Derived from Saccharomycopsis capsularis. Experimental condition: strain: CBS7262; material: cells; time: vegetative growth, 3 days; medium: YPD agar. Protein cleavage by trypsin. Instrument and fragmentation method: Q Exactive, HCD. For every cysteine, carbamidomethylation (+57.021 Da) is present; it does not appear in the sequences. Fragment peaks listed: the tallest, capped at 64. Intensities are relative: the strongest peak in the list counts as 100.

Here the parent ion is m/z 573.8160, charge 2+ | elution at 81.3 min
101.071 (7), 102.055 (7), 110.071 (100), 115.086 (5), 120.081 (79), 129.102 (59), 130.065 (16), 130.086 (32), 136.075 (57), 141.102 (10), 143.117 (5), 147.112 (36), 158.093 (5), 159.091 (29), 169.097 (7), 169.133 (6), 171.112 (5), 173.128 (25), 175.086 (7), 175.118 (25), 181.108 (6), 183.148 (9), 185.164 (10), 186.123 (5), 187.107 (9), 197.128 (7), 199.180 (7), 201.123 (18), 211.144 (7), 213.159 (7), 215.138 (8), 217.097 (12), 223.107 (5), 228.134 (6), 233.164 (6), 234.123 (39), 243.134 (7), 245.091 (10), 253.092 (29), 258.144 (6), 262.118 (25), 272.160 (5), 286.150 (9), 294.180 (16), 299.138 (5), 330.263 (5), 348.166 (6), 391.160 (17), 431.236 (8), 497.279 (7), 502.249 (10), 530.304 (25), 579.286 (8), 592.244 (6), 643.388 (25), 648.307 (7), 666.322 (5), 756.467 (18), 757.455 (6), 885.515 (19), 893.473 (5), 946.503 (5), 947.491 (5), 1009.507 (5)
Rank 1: NFELIVQQR
Certainty: very strong
Not ruled out: none found
Modified residues: none
Elemental formula: C51H83N15O15
Theoretical neutral mass: 1145.6193 Da
Precursor error: -1.6 ppm
Explained intensity: 32%
Bond coverage: 6 of 8
Protein match: Sorting nexin 1 (DASC09_011660, A0AAV5QGV7)
Precursor neutral mass: 1145.617 Da
Residues the ladder does not order: N1-F2
Fragment assignments: imm(F) 120.081, a2 234.123, y4 530.304, y5 643.388, b2 262.118, y1 175.118, y7 885.515, y6 756.467, b3 391.160, b2-NH3 245.091, y2-NH3 286.150, y3 431.236, imm(Q) 101.071, imm(E) 102.055, y1-NH3 158.093